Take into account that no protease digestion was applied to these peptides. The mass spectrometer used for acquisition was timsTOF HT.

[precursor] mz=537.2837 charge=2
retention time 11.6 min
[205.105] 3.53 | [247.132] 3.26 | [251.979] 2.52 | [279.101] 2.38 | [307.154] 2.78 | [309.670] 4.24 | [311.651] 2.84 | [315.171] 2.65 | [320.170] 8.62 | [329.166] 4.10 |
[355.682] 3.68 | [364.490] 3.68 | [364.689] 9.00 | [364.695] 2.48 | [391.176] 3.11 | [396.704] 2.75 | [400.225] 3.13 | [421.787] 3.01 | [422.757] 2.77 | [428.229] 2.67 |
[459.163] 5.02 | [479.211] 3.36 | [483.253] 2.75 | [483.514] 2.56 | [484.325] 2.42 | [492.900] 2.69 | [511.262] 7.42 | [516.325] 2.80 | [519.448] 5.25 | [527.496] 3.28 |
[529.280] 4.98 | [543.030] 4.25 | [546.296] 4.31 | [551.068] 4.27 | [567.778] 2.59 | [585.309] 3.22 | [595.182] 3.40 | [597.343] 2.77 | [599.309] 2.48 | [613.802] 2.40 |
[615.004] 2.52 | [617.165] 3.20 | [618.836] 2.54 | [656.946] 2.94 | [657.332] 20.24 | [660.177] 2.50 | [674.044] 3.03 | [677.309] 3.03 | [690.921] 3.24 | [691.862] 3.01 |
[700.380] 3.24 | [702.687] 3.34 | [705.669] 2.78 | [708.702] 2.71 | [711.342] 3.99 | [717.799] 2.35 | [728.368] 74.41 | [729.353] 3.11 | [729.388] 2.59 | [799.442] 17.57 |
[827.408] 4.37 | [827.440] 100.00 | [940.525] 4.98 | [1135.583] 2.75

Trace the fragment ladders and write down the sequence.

The precursor m/z of 537.2837 at charge 2+ translates to a neutral mass of 1072.553 Da.

b ladder, read from the N-terminal end, beginning with a proton (1.007):
b(n) 428.229: +427.222 = a gap, not read here
b(n) 529.280: +101.051 = T
b(n) 657.332: +128.052 = Q
b(n) 728.368: +71.036 = A
b(n) 827.440: +99.072 = V
b(n) 940.525: +113.085 = L/I
Remainder from the last b ion to MH+ minus water: 115.02 = D

These steps get as far as [427.222]TQAVLD, leaving the gaps open. Any L could be I.

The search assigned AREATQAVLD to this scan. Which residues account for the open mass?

Gap 427.222 -> AREA (427.218)
Calculated mass 1072.551 Da; observed 1072.553 Da.

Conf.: 99%
Ions assigned: 247.132 -> y2, 320.170 -> b6-18(2+), 329.166 -> b6(2+), 355.682 -> b7-18(2+), 364.689 -> b7(2+), 428.229 -> b4, 511.262 -> b5-18, 529.280 -> b5, 657.332 -> b6, 700.380 -> a7, 711.342 -> b7-17, 728.368 -> b7, 799.442 -> a8, 827.440 -> b8, 940.525 -> b9